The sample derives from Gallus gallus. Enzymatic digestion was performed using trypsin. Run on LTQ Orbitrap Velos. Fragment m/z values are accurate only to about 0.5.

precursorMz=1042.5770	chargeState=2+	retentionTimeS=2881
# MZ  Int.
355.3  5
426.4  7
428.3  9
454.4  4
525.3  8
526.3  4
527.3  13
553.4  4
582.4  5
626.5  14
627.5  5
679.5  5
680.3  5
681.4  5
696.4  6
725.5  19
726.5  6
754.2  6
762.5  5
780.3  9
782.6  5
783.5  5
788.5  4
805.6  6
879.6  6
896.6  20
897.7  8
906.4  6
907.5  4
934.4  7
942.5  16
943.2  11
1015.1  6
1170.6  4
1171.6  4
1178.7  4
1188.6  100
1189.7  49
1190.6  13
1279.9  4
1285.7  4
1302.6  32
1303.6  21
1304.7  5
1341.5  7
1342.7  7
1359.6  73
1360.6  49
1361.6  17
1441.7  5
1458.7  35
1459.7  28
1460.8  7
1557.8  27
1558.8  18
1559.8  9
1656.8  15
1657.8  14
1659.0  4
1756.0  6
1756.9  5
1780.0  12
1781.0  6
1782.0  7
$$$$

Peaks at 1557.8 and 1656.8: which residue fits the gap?
Between the peaks lies a gap of 99.0, matching valine (V), for which the residue mass is 99.1.

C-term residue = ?
Lysine, i.e. K.

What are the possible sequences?
* TVKVVVVGNPANTNC(+57.02)LIASK (confidence 99%)

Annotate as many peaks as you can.
1188.6,y11
1359.6,y13
1360.6,y13 isotope
1189.7,y11 isotope
1458.7,y14
1302.6,y12
1459.7,y14 isotope
1557.8,y15
1303.6,y12 isotope
896.6,b9
725.5,b7
1558.8,y15 isotope
942.5,y18²⁺
1656.8,y16
626.5,b6
1657.8,y16 isotope
527.3,b5
1780.0,b17
428.3,b4
897.7,b9 isotope
1342.7,y13-NH3
1781.0,b17 isotope
879.6,b9-NH3
726.5,b7 isotope
1756.0,y17
906.4,y8
627.5,b6 isotope
680.3,y13²⁺
1441.7,y14-NH3
782.6,b8
1756.9,y17 isotope
1171.6,y11-NH3
1285.7,y12-NH3
1178.7,b12
788.5,y7-NH3
1170.6,y11-H2O